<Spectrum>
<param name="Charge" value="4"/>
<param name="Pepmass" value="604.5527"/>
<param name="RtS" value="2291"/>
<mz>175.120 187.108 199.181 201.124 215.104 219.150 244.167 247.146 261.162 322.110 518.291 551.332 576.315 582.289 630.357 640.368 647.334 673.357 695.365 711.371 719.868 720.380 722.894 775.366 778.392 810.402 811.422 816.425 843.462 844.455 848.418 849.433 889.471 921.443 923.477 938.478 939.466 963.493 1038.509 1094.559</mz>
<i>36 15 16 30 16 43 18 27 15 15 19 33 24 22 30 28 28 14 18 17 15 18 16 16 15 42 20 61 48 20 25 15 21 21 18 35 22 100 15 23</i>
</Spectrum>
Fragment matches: 175.120 (y1), 518.291 (y4), 647.334 (y5), 843.462 (y7), 215.104 (b2), 187.108 (a2)
Suggested sequence: VDLFYLHM[+15.9949]PDHSTPVEETLR
Assignment confidence: highly likely
Modified residues: oxidation on M8
Theoretical neutral mass: 2414.1576 Da
Explained intensity: 16%
Backbone bonds with an ion: 5 of 19
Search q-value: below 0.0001
From protein: Aldo-keto reductase family 7 member A3 (AKR7A3, O95154)
Protein's organism: Homo sapiens
Precursor neutral mass: 2414.182 Da
Stretches of unproven order: V1-D2, L3-T13, P14-V15, E17-L19

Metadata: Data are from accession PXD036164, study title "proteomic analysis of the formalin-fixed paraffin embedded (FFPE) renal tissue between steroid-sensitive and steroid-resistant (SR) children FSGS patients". This one is from Homo sapiens. For digestion, trypsin was used. The fragmentation method was HCD, and the measurements were made on Q Exactive HF.